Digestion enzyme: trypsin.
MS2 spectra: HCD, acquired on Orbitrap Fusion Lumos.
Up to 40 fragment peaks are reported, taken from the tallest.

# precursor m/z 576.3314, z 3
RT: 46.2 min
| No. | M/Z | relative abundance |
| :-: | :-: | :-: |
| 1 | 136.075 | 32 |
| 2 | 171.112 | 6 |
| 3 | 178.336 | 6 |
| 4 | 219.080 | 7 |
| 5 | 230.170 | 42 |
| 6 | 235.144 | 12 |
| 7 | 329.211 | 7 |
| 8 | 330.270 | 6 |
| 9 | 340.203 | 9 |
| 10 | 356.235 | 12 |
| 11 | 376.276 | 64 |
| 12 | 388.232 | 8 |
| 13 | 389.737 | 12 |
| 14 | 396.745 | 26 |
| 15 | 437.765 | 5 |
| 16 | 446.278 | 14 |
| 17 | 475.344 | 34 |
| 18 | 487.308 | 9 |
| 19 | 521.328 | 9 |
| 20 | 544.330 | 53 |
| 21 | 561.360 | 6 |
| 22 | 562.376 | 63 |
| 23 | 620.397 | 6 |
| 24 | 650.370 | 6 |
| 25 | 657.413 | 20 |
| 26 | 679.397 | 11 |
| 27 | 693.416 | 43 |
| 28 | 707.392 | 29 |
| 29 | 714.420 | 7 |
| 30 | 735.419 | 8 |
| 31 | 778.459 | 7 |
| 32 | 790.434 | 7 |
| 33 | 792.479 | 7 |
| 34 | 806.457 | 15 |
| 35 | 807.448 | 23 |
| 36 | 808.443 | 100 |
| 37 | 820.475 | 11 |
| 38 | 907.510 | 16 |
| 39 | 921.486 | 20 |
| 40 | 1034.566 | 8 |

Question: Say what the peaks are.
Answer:
376.276  y1
475.344  y2
562.376  y3
693.416  y4
808.443  y5
907.510  y6
714.420  y8²⁺
807.448  y10²⁺
171.112  b2
657.413  b4
329.211  b4²⁺
820.475  b5
1034.566  b7
790.434  y5-H2O
792.479  a5
219.080  int. MS
487.308  int. EK[TMT6plex]
521.328  int. K[TMT6plex]Y
544.330  int. GEK[TMT6plex]
620.397  int. K[TMT6plex]YV
650.370  int. EK[TMT6plex]Y
707.392  int. GEK[TMT6plex]Y
735.419  int. K[TMT6plex]YVD
136.075  imm. Y
230.170  whole tag

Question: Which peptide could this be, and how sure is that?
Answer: IGEK[TMT6plex]YVDMSVK[TMT6plex]
Confidence in the match: 99%

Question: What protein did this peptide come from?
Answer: ATP synthase peripheral stalk subunit OSCP, mitochondrial (ATP5PO, P48047), residues 189 to 199.